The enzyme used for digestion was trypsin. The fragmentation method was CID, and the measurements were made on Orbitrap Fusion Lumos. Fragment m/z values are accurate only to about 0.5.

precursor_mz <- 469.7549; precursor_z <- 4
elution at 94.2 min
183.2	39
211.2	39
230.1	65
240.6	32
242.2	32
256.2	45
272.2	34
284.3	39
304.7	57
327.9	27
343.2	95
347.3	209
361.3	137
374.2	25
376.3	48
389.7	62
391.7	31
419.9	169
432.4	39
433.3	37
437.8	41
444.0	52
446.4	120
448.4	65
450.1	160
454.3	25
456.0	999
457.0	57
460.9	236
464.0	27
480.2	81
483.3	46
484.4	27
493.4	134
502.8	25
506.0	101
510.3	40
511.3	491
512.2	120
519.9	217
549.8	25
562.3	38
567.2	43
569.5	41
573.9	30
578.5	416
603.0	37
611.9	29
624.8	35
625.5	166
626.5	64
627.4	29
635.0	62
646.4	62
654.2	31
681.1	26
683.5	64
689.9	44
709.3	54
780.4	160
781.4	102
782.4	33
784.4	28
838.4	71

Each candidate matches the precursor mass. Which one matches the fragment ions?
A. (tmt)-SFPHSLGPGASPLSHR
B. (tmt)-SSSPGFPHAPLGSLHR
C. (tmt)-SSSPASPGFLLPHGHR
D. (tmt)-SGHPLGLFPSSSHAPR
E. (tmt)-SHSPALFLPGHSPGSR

D, i.e. (tmt)-SGHPLGLFPSSSHAPR. Ion matches (b and y): 7 for A, 7 for B, 3 for C, 26 for D and 7 for E.

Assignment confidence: almost certain
Identified fragments: {"272.2": "y2", "343.2": "y3", "361.3": "b5²⁺", "374.2": "b2", "419.9": "y8²⁺", "446.4": "b7²⁺", "456.0": "y13³⁺", "480.2": "y4", "483.3": "a3", "493.4": "y9²⁺", "511.3": "b3", "512.2": "b3 M+1", "519.9": "b8²⁺", "549.8": "y10²⁺", "567.2": "y5", "578.5": "y11²⁺", "654.2": "y6", "683.5": "y13²⁺", "780.4": "y15²⁺", "838.4": "y8"}